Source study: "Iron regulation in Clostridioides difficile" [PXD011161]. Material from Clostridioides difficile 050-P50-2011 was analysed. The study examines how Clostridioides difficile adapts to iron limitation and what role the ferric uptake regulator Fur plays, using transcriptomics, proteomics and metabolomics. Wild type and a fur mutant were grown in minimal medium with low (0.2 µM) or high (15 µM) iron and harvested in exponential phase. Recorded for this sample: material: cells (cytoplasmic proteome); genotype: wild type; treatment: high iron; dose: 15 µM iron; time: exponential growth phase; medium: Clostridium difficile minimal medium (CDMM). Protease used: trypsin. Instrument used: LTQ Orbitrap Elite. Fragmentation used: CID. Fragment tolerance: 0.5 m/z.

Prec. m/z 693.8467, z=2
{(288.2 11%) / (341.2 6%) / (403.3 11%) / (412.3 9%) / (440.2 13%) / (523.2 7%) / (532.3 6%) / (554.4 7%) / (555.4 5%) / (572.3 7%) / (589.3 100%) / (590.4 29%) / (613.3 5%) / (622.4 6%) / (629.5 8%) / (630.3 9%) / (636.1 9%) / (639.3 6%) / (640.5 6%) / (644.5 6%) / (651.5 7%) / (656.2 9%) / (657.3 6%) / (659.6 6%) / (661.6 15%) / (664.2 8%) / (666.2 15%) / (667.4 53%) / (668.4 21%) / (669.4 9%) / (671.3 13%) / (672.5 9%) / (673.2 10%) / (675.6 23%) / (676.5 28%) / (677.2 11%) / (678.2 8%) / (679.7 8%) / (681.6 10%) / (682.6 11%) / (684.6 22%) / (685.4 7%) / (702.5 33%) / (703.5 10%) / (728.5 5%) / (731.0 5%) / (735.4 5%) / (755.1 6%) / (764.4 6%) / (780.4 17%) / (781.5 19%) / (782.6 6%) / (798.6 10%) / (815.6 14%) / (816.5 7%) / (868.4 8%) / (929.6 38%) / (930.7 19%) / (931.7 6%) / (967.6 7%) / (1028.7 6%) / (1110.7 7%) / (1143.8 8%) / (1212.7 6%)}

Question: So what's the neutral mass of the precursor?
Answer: From (m/z − 1.00728) × 2 we get 1385.679 Da.

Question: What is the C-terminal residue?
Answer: It is arginine (R).

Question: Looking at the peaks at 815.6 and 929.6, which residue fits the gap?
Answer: Gap: 114.0 | Match: asparagine (N) | Residue mass: 114.0

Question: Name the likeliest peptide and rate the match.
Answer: ENDVNLLGEDIR
P(correct): 0.99

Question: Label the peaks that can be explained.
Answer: y2 288.2; y3 403.3; y4 532.3; y5 589.3; y6 702.5; y7 815.6; y8 929.6; y9 1028.7; y10 1143.8; y11 2+ 629.5; b7 798.6; b11 1212.7; b3-H2O 341.2; b4-H2O 440.2; b5-H2O 554.4; b6-H2O 667.4; b7-NH3 781.5; b9-NH3 967.6; y5 isotope 590.4; y6 isotope 703.5; b7-NH3 isotope 782.6; y7 isotope 816.5; y8 isotope 930.7

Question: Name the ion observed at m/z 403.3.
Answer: The signal at m/z 403.3 is annotated y3: the last 3 residues (DIR), charge 1+.

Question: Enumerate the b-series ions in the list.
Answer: b7 and b11.

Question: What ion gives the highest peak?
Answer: m/z 589.3 is identified as y5, representing the last 5 residues (GEDIR), charge 1+.